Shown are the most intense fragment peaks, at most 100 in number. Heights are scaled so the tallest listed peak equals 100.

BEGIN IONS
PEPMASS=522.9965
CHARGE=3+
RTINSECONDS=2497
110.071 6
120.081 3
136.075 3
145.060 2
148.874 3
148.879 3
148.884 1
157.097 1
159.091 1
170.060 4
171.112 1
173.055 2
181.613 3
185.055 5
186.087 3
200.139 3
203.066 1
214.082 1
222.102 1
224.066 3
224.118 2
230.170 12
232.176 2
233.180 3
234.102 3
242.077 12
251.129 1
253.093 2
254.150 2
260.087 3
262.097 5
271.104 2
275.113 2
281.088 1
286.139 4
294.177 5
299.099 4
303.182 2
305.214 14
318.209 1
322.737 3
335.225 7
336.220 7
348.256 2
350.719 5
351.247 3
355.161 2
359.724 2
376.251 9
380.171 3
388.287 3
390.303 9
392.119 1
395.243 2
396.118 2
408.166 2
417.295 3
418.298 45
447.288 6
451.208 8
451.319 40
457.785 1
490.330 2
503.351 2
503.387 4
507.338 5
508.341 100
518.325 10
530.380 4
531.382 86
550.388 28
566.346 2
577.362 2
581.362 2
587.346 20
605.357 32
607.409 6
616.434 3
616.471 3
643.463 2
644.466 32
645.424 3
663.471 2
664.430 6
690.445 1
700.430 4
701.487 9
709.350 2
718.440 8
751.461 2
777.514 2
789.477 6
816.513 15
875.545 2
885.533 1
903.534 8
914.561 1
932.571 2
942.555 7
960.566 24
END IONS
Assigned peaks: 451.32 -> y1+ +K[+304.2071] | 508.34 -> y2+ +G | 607.41 -> y3+ +V | 664.43 -> y4+ +G | 751.46 -> y5+ +S | 418.30 -> b1+ +[+304.2071]-I | 531.38 -> b2+ +I | 644.47 -> b3+ +L | 701.49 -> b4+ +G | 816.51 -> b5+ +D | 960.57 -> b7+ +SG | 490.33 -> y2-H2O+ | 885.53 -> b6-H2O+ | 942.56 -> b7-H2O+ | 390.30 -> a1+ | 503.39 -> a2+ | 616.47 -> a3+ | 932.57 -> a7+ | 145.06 -> internal-SG | 157.10 -> internal-GV | 171.11 -> internal-LG | 173.06 -> internal-GD | 185.06 -> internal-DS-H2O | 203.07 -> internal-DS | 242.08 -> internal-GDS-H2O | 260.09 -> internal-GDS | 286.14 -> internal-LGD | 305.21 -> cleaved tag
Best match: [+304.2071]-IILGDSGVGK[+304.2071] (prob. 0.45); alternatively [+304.2071]-LLIGDSGVGK[+304.2071] (prob. 0.45); alternatively [+304.2071]-LIIGDSGVGK[+304.2071] (prob. 0.10)
The I/L forms fit the peaks equally well.
Neutral mass: 1565.968 Da

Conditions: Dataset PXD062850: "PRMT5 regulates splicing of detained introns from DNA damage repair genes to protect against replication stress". The analysed material came from Homo sapiens. Urea lysis, reduction and alkylation, chloroform-methanol precipitation, LysC/trypsin digestion, TMT labelling, basic pH reversed-phase fractionation (96 concatenated to 24, 12 analysed), LC-MS/MS on Orbitrap Eclipse. The peptides come from proteins digested with trypsin. Spectra were recorded on Orbitrap Eclipse using HCD fragmentation.